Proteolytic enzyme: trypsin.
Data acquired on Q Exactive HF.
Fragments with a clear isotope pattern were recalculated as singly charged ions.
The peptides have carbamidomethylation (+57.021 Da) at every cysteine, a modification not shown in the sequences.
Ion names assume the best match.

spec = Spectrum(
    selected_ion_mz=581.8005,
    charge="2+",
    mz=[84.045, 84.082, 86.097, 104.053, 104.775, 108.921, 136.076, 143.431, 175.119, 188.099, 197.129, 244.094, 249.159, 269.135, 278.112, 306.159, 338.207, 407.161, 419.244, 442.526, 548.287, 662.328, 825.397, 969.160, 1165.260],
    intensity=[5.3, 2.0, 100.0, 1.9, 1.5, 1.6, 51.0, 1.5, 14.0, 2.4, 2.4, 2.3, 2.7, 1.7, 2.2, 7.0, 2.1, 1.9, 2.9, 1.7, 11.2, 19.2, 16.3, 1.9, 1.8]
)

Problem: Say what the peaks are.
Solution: 175.119 -> y1 +R, 306.159 -> y2 +M, 419.244 -> y3 +I, 548.287 -> y4 +E, 662.328 -> y5 +N, 825.397 -> y6 +Y, 338.207 -> b3 +(-17.03)-QLI, 84.045 -> a1, 197.129 -> a2, 244.094 -> int(NE), 278.112 -> int(YN), 86.097 -> Imm-L/I, 104.053 -> Imm-M, 136.076 -> Imm-Y

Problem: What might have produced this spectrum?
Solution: (-17.03)-QLIYNEIMR
ID confidence: firm
Close rivals: nothing close